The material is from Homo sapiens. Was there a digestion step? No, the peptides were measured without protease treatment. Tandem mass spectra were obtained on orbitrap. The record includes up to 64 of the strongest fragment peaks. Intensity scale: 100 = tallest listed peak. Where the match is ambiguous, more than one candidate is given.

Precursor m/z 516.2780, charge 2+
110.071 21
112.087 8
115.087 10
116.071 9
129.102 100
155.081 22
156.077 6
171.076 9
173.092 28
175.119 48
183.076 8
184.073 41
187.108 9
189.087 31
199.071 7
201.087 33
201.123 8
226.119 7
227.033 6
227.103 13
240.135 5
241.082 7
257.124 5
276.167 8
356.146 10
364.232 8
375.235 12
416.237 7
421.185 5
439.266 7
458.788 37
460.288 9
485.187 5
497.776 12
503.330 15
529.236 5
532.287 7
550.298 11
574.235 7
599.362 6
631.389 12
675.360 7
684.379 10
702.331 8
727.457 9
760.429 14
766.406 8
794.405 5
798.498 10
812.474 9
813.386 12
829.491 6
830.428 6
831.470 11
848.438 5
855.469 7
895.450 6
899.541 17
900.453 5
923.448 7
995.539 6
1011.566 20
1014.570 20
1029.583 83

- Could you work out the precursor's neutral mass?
  Result 1030.541 Da; calc: (m/z − 1.00728) × 2.

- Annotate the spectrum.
  R-NH3 immonium at 112.087; a2 at 173.092; y1 at 175.119; b2-H2O at 183.076; b2 at 201.087; y2 at 276.167; y3 at 375.235; y7 2+ at 416.237; y4 at 503.330; y5 at 631.389; y6 at 760.429; y7 at 831.470

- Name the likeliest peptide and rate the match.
  EAAEQKVTR (0.99)

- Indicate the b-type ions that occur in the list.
  b2.